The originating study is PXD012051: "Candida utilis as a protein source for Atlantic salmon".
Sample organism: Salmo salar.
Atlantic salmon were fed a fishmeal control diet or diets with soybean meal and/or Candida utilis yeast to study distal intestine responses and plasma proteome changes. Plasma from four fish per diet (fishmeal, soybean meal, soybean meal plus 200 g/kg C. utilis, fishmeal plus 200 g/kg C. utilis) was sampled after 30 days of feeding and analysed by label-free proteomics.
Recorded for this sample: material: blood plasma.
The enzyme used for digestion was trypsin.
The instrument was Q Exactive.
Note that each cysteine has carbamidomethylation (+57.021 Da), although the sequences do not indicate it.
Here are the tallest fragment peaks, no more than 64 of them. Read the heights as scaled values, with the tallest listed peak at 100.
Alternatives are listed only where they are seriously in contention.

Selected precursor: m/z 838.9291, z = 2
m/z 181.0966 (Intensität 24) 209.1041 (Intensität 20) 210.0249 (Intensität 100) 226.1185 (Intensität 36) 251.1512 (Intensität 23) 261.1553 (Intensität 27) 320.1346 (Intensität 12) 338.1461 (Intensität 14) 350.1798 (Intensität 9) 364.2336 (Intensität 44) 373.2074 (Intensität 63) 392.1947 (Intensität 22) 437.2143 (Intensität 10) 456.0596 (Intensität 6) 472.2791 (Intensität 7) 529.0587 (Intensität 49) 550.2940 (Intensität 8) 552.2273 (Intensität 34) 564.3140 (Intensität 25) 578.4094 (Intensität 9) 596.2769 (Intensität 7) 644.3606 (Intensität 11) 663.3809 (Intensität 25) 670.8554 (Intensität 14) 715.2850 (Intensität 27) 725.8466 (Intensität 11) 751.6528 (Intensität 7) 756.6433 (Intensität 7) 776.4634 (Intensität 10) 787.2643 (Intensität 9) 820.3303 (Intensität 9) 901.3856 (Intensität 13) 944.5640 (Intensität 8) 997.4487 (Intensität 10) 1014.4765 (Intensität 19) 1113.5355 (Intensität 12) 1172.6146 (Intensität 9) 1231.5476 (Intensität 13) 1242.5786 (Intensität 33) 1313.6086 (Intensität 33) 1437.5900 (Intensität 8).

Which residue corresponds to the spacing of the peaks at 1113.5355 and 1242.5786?
The interval measures 129.0431 and matches glutamate (E), residue mass 129.0426.

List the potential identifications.
ILHAEVISVYCMNK
Est. probability: 99%

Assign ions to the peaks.
209.1041 [internal HA], 251.1512 [internal LH], 261.1553 [y2+], 320.1346 [internal HAE-H2O], 338.1461 [internal HAE], 364.2336 [b3+], 392.1947 [y3+], 437.2143 [internal HAEV], 552.2273 [y4+], 564.3140 [b5+], 663.3809 [b6+], 715.2850 [y5+], 725.8466 [y12++], 776.4634 [b7+], 901.3856 [y7+], 944.5640 [b9-H2O+], 997.4487 [y8-NH3+], 1014.4765 [y8+], 1113.5355 [y9+], 1242.5786 [y10+], 1313.6086 [y11+]

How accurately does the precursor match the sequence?
Theory gives m/z 838.9286; the error is then +0.6 ppm.

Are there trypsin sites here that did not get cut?
No missed sites.

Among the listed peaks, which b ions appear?
b3, b5, b6 and b7.

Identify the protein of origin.
Beta-2-glycoprotein 1 (LOC106564885, A0A1S3L7B6), residues 292 to 305.